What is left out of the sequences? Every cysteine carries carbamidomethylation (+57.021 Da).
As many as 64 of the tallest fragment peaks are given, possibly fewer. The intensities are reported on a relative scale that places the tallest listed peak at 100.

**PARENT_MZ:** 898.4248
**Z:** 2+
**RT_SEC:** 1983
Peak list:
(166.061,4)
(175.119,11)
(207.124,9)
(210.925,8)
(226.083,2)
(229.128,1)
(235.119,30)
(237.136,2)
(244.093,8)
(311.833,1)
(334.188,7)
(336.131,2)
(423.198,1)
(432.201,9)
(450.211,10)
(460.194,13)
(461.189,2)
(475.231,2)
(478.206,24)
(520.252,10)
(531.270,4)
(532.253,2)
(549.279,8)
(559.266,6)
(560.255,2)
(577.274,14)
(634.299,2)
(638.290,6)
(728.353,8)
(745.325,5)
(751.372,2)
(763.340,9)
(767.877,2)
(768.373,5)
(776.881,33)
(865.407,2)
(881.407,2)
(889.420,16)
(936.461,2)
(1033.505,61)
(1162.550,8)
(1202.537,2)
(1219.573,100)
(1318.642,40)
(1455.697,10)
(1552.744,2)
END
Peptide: ENPHVGEPANLYANDR (prob. 0.99)
Modifications: none | Chemical formula: C76H114N24O27 | Precursor mass error: +3.6 ppm | Intensity explained: 92% | Cleavages seen: 11 of 15 | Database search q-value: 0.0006 | Organism: Brucella abortus | Neutral mass: 1794.835 Da | Termini: one end was not made by the enzyme | Order not fixed by the main ion series: E1-N2, A9-N10, A13-D15
Annotation: 175.12 (y1); 475.23 (y4); 638.29 (y5); 751.37 (y6); 936.46 (y8); 1033.51 (y9); 1162.55 (y10); 1219.57 (y11); 1318.64 (y12); 1455.70 (y13); 728.35 (y13++); 1552.74 (y14); 776.88 (y14++); 244.09 (b2); 478.21 (b4); 577.27 (b5); 634.30 (b6); 763.34 (b7); 1202.54 (y11-NH3); 767.88 (y14-H2O++); 768.37 (y14-NH3++); 226.08 (b2-H2O); 460.19 (b4-H2O); 559.27 (b5-H2O); 745.33 (b7-H2O); 450.21 (a4); 549.28 (a5); 889.42 (precursor-H2O++); 207.12 (int. PH-CO); 235.12 (int. PH); 237.14 (int. HV); 334.19 (int. PHV); 423.20 (int. HVGE); 520.25 (int. PHVGE)

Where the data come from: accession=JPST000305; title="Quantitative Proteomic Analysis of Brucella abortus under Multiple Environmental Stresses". Species sampled: Brucella abortus. The sample: strain: 104-M; material: cells. The peptides result from digestion with trypsin. Measurements were performed with Q Exactive as the instrument.